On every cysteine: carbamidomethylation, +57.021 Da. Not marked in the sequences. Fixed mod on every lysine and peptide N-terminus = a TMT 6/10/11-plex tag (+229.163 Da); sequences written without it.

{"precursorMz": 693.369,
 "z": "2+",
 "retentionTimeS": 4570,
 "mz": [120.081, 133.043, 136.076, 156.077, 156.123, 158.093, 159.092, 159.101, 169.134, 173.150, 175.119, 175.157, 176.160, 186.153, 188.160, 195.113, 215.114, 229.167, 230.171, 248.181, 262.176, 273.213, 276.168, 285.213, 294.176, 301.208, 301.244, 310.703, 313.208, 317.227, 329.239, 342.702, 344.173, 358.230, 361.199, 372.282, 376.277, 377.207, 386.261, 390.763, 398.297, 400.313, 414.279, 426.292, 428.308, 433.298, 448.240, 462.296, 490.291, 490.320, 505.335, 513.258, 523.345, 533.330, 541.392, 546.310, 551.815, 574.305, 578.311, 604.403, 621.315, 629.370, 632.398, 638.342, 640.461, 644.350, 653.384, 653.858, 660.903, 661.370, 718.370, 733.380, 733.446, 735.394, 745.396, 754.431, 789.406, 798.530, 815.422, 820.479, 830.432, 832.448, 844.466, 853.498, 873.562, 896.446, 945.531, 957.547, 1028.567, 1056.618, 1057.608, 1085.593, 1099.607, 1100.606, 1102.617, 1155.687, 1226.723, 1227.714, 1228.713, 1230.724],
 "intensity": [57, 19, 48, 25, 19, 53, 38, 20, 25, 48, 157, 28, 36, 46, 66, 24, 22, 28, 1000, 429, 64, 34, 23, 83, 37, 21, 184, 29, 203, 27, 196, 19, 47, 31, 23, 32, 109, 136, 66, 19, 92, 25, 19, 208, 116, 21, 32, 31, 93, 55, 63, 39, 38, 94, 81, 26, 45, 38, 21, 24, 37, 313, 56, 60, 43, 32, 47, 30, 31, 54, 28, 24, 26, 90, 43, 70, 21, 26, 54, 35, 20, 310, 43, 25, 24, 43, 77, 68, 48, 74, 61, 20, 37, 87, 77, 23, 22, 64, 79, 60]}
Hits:
1. M(+15.99)LPPPPM(+15.99)WR [0.90]
Modifications: oxidation on M1 and oxidation on M7
Molecular formula: C61[13C]4H101N14[15N]O14S2
Calculated mass: 1384.7198 Da
Protein: RNA-binding protein with serine-rich domain 1 (Rnps1, Q99M28)
Organism: Mus musculus
Measured neutral mass: 1384.723 Da
Residues the ladder does not order: P3-M7
Matched peaks: 230.17 intact tag | 832.45 y7-CH4SO | 426.29 b2-CH4SO | 175.12 y1 | 377.21 b1 | 490.29 b2 | 735.39 y6-CH4SO | 945.53 y8-CH4SO | 638.34 y5-CH4SO | 661.37 prec-CH4SO²⁺ | 158.09 y1-NH3 | 344.17 y2-NH3 | 896.45 y7 | 159.09 imm. W | 523.35 b3-CH4SO | 462.30 a2 | 361.20 y2
Looks chimeric with: VVLVTGAGGGLGR/2 at m/z 692.93, with 428.31 b2 | 541.39 b3 | 640.46 b4 | 644.35 y8 | 745.40 y9 | 798.53 b6 | 844.47 y10 | 957.55 y11 | 1056.62 y12

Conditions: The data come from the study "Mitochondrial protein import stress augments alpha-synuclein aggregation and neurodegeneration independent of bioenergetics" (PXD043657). organism=Mus musculus. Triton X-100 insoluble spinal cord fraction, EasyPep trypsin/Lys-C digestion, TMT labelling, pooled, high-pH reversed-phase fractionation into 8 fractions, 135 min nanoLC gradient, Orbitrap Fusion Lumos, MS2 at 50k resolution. The sample: material: spinal cord, Triton X-100 insoluble fraction; extract: 0.5% Triton X-100 insoluble fraction. Proteins were subjected to digestion with trypsin. What were the spectra measured on? Orbitrap Fusion Lumos.